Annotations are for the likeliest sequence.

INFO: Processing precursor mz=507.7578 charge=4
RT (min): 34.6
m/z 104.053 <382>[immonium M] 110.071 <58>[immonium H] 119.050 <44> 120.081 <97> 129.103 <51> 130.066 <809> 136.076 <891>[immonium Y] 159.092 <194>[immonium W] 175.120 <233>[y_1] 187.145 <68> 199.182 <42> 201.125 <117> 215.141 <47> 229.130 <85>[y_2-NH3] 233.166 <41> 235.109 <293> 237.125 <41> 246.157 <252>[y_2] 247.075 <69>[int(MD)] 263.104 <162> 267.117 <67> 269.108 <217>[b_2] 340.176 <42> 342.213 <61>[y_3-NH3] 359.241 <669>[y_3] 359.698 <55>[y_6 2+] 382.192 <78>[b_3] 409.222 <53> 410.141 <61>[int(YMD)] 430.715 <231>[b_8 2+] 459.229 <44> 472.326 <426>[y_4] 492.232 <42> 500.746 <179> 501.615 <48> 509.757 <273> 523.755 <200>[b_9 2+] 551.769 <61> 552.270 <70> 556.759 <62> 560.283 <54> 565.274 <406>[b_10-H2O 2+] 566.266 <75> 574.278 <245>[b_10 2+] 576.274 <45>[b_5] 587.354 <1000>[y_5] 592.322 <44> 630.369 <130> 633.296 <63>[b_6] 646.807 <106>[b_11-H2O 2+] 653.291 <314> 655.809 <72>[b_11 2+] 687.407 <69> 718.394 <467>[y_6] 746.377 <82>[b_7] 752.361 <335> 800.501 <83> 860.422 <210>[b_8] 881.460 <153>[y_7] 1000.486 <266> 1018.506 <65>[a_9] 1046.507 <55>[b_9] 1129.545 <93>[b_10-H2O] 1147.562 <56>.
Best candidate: MHLGHGLNWTYMDIIAR
Match confidence: high, 99%
Not ruled out: none
Chemical formula: C91H138N26O23S2
Matched intensity: 63%
Protein: Valine--tRNA ligase (valS, Q6LZP0)
Position in protein: 49-65
Observed mass: 2027.002 Da
Residues whose order the peaks leave open: M1-H2, G4-H5

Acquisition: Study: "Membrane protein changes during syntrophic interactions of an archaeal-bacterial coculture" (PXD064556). Species in the dataset: Nitratidesulfovibrio vulgaris str. Hildenborough and Methanococcus maripaludis S2. Sample conditions: material: whole cells; medium: CCMA medium, anaerobic, 37 °C; time: stationary phase. Protease for the digest: trypsin. MS instrument: Orbitrap Exploris 480 | fragmentation: HCD.